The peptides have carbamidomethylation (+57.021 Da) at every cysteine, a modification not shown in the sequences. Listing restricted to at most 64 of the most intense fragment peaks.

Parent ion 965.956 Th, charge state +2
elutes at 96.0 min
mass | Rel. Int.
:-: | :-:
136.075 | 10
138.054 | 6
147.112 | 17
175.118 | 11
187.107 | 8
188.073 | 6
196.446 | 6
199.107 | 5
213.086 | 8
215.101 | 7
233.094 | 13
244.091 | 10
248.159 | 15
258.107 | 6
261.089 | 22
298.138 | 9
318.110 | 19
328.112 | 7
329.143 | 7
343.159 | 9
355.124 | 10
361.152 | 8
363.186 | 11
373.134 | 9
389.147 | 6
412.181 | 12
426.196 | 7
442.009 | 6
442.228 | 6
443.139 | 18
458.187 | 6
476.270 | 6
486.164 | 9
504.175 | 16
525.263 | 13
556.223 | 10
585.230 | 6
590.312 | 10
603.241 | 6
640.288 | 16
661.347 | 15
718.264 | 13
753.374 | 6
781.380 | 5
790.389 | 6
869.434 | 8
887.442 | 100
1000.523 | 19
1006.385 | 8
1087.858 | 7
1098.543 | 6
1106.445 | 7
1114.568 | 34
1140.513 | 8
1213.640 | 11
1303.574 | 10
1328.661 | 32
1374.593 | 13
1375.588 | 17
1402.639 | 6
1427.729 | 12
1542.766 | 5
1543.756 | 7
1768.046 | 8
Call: MEGADVDVNLPEANIDTK
Probability: 99%
Mods: none | Formula: C80H131N21O32S | Calculated mass: 1929.8990 Da | Share of listed intensity explained: 71% | Backbone bonds with an ion: 16 of 17 | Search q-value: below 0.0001 | Species: Sparus aurata | Neutral mass: 1929.897 Da
Fragment ions: 147.112 is y1, 187.107 is int DV-28, 215.101 is int DV, 233.094 is a2, 244.091 is int GAD, 248.159 is y2, 258.107 is int EGA, 261.089 is b2, 298.138 is int PEA, 318.110 is b3, 329.143 is int DVN, 343.159 is int NID, 361.152 is a4, 363.186 is y3, 373.134 is int EGAD, 389.147 is b4, 412.181 is int PEAN, 442.228 is int DVNL, 476.270 is y4, 486.164 is b5-18, 504.175 is b5, 525.263 is int PEANI, 585.230 is b6-18, 590.312 is y5, 603.241 is b6, 640.288 is int PEANID, 661.347 is y6, 718.264 is b7, 790.389 is y7, 869.434 is y8-18, 887.442 is y8, 1000.523 is y9, 1114.568 is y10, 1213.640 is y11, 1328.661 is y12, 1427.729 is y13, 1542.766 is y14, 1543.756 is y14 isotope

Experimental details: Derived from Sparus aurata. Conditions of this sample: material: skin mucus; treatment: hypoxia. Digest: trypsin. Recorded on Q Exactive.